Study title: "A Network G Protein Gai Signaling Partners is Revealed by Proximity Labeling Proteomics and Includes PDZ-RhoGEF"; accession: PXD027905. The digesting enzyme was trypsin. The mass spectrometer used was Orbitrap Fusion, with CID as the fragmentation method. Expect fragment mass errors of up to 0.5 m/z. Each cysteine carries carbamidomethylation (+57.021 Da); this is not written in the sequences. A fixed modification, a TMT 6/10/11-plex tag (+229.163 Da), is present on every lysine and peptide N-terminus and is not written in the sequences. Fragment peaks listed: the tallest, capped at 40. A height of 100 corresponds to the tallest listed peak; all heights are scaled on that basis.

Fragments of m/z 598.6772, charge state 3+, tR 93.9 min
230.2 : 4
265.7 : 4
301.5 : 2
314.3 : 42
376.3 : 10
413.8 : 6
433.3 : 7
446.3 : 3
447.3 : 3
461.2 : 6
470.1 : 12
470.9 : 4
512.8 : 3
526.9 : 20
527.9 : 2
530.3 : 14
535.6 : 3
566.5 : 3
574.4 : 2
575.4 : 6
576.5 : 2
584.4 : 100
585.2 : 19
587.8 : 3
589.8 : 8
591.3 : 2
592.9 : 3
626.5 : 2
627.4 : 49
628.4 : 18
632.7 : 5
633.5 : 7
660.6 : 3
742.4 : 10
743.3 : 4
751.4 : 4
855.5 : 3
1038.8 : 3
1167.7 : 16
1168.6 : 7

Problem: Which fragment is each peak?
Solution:
m/z 376.3: y1 +K
m/z 433.3: y2 +G
m/z 530.3: y3 +P
m/z 265.7: y3++
m/z 627.4: y4 +P
m/z 314.3: y4++
m/z 742.4: y5 +D
m/z 855.5: y6 +L
m/z 413.8: b6++
m/z 470.1: b7++ +L
m/z 526.9: b8++ +L
m/z 1167.7: b9 +D
m/z 584.4: b9++
m/z 587.8: y9-H2O++
m/z 575.4: b9-H2O++
m/z 628.4: y4 13C
m/z 743.3: y5 13C
m/z 1168.6: b9 13C

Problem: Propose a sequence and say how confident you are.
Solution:
* VGSEHSLLDPPGK (0.99)

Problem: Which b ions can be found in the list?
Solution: b6, b7, b8 and b9.